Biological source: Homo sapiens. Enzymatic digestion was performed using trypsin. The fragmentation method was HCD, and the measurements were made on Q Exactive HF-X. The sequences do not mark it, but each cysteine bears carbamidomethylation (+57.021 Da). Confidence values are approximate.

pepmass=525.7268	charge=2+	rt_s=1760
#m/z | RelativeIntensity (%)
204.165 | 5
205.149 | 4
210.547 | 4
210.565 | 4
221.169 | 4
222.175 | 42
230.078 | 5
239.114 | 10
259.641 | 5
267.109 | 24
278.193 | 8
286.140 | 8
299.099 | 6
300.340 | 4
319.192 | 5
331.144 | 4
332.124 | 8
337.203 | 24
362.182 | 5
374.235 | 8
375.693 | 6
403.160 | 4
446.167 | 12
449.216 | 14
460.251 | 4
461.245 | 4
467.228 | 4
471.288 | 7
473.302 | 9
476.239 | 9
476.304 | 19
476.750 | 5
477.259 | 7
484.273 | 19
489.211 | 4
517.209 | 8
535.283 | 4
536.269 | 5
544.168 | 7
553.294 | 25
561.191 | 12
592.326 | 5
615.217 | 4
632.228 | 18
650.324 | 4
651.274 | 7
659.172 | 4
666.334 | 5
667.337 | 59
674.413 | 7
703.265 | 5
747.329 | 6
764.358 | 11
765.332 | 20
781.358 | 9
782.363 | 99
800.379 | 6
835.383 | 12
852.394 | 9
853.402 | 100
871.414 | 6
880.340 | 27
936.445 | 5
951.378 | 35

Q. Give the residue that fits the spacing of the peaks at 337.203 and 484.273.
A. Measured gap 147.070 versus residue mass 147.068: a match to phenylalanine (F).

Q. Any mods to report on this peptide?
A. Yes. Modification list: phosphorylation on S5 and a SILAC label on K9.

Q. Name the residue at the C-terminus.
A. It is lysine (K).

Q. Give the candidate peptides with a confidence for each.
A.
1. VADNS[+79.9663]FDAK[+4.0251] (99%)

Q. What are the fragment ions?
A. {"y2-H2O": 204.165, "y2-NH3": 205.149, "y2": 222.175, "internal DN": 230.078, "b3": 286.140, "y3-H2O": 319.192, "y3": 337.203, "y4": 484.273, "precursor-NH3++": 517.209, "y5-H3PO4": 553.294, "y5": 651.274, "y6-H3PO4": 667.337, "y7-H3PO4": 782.363, "y8-H3PO4": 853.402, "y7": 880.340, "y8": 951.378}

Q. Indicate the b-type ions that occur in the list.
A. b3.